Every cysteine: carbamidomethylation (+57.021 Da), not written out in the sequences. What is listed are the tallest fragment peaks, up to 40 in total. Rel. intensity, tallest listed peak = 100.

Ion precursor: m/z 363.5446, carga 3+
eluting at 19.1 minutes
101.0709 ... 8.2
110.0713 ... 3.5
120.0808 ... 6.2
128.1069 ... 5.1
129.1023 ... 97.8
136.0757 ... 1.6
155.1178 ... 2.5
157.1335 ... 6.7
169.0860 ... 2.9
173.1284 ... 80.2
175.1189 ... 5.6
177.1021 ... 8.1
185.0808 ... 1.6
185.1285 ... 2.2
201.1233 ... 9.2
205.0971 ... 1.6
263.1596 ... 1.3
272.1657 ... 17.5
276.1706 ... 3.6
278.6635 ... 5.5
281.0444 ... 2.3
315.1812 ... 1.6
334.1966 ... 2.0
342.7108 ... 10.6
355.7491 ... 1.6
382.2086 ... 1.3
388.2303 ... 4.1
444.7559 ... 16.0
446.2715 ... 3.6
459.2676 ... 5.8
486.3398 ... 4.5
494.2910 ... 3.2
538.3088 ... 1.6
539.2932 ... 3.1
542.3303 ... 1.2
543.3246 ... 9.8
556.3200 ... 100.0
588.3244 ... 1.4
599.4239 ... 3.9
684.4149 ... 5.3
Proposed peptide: TVGFKPAGGVR
How sure: confident, 99%
Not ruled out: none close
Modifications: none | Formula: C49H81N15O13 | Calculated monoisotopic mass: 1087.6138 Da | Mass error: -1.7 ppm | Explained intensity: 60% | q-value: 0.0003
Assignments:
120.0808  immonium F
173.1284  a2
175.1189  y1
177.1021  internal-GF-CO
201.1233  b2
205.0971  internal-GF
276.1706  internal-FK
278.6635  y6 2+
334.1966  y7-NH3 2+
342.7108  y7 2+
382.2086  internal-PAGGV
388.2303  y4
444.7559  y9 2+
459.2676  y5
494.2910  y10 2+
539.2932  y6-NH3
556.3200  y6
684.4149  y7

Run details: Digestion: trypsin. Data were collected with HCD fragmentation on Orbitrap Exploris 480.